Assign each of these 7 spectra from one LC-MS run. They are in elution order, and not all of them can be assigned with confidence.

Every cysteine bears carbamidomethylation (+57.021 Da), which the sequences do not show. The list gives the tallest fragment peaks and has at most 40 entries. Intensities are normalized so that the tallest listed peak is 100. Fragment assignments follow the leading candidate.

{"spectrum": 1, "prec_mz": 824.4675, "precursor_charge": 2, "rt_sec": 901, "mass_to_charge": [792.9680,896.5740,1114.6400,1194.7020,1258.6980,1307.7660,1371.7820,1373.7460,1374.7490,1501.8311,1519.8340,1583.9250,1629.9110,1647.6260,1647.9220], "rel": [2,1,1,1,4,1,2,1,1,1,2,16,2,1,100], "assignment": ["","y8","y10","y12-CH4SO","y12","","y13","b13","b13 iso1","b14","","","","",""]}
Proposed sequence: IYISGM(ox)APRPSLAKK
ID confidence: 0.90

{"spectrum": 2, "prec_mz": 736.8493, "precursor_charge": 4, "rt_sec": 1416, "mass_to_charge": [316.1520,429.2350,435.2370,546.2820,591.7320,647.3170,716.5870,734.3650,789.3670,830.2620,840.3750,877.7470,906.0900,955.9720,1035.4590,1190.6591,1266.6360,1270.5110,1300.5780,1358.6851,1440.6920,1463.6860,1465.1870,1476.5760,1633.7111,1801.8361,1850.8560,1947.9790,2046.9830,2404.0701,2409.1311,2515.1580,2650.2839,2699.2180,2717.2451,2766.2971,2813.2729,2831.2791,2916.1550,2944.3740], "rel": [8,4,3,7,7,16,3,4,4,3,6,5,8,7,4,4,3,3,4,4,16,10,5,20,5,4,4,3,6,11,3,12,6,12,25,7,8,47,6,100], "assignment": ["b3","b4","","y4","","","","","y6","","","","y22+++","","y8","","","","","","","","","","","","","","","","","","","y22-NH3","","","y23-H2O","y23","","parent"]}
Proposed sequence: IDSLLENDRQQTHMLDVM(ox)QDHFSR
ID confidence: 0.80
Next best: IDSLLENDRQQTHM(ox)LDVMQDHFSR 0.10
Positional isomers that this scan does not fully resolve.

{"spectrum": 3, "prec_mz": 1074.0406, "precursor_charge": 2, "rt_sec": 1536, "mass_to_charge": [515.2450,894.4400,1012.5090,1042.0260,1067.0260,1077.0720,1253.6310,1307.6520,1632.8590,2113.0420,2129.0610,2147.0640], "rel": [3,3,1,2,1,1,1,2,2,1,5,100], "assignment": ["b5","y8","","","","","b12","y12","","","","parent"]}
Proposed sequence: LGTDQPLDQATISLQM(ox)GTNK
ID confidence: 0.60

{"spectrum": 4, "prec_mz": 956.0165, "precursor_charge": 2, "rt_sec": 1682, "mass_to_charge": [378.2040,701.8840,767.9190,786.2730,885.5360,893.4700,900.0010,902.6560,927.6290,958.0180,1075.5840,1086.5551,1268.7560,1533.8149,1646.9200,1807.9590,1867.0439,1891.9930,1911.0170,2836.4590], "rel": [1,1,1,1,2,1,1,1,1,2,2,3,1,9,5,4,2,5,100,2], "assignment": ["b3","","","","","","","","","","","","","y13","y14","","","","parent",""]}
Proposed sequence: TYLPAVDEKLRDLYSK
ID confidence: 0.60

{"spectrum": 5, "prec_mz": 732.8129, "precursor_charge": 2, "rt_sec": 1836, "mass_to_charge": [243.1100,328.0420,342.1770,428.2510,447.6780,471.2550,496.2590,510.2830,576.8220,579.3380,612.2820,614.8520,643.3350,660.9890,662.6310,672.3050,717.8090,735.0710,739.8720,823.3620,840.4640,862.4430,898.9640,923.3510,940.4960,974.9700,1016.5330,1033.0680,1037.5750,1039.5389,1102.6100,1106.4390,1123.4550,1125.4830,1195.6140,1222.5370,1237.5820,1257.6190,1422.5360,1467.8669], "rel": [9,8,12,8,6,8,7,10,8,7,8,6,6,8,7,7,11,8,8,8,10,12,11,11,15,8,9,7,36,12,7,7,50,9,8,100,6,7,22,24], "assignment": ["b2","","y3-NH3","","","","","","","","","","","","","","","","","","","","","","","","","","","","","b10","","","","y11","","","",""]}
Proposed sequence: NQESSSDEQTPSR
ID confidence: 0.60

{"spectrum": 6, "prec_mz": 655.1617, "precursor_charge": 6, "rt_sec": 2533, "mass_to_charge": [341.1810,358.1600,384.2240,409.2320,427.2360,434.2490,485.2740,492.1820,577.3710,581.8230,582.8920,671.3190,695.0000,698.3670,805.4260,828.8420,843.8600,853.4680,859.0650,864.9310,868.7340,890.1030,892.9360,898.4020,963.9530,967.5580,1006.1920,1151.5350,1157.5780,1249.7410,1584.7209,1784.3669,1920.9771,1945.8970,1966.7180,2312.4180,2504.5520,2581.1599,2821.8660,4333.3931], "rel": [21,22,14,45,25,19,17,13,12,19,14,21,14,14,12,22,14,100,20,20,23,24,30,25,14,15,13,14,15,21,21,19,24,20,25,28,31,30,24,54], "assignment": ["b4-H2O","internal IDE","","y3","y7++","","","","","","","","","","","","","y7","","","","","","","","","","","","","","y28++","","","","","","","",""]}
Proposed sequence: ASSIIDELFQDRFFTREPQDTYHYLPFSLPHR
ID confidence: 0.60

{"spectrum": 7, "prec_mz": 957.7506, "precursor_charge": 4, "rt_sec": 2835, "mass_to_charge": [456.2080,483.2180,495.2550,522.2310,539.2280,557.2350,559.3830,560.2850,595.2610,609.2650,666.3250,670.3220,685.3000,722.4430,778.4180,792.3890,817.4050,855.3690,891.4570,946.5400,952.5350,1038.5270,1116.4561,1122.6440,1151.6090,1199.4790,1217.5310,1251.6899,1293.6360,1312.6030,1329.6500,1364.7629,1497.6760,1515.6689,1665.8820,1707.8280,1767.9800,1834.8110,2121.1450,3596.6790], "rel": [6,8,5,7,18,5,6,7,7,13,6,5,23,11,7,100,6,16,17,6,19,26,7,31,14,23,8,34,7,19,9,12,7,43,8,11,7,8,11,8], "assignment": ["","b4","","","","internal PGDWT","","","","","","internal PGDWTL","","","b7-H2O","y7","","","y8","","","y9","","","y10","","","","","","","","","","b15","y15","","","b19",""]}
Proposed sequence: FSTFLSLLEAADLKELLTQPGDWTLFVPTNDAFK
ID confidence: 0.60

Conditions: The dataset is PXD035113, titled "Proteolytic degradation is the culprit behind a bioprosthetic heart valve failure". Derived from Homo sapiens. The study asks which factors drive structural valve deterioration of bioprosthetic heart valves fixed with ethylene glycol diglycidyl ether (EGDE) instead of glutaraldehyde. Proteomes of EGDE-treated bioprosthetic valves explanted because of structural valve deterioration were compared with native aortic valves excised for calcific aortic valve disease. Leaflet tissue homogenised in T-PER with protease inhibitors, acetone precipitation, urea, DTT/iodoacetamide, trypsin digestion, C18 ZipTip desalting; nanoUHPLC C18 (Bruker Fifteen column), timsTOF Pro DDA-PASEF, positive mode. Enzymatic digestion was performed using trypsin.